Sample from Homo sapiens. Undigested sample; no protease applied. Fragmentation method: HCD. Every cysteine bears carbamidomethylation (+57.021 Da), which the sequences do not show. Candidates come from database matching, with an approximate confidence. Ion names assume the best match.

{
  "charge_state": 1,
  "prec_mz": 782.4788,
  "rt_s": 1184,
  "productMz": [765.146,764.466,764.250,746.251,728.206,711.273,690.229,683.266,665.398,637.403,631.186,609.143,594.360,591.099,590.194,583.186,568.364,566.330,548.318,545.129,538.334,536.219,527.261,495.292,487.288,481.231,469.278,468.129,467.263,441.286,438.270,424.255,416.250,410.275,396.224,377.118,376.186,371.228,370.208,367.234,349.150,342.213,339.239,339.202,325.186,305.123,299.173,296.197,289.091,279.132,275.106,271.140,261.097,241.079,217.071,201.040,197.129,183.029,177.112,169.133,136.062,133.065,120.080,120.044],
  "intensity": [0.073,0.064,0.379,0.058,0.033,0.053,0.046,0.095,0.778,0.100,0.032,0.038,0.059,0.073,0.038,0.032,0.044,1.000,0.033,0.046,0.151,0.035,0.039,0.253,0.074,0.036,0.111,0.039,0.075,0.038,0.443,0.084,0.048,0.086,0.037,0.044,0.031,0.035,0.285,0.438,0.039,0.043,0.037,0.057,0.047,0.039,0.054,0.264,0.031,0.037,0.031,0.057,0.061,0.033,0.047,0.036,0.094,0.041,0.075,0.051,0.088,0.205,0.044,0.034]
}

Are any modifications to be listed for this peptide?
None to report.

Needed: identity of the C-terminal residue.
Valine, V.

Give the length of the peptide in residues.
Length: 9 residues.

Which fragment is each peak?
a2+ (169.133), b2+ (197.129), int(AAGA) (271.140), b3+ (296.197), int(VAAG) (299.173), a4+ (339.239), b4+ (367.234), a5+ (410.275), y5+ (416.250), b5+ (438.270), y6+ (487.288), b6+ (495.292), a7+ (538.334), b7-H2O+ (548.318), b7+ (566.330), a8+ (637.403), b8+ (665.398), parent-H2O+ (764.466)

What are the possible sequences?
PVVAAGAVV
Posterior probability: 0.99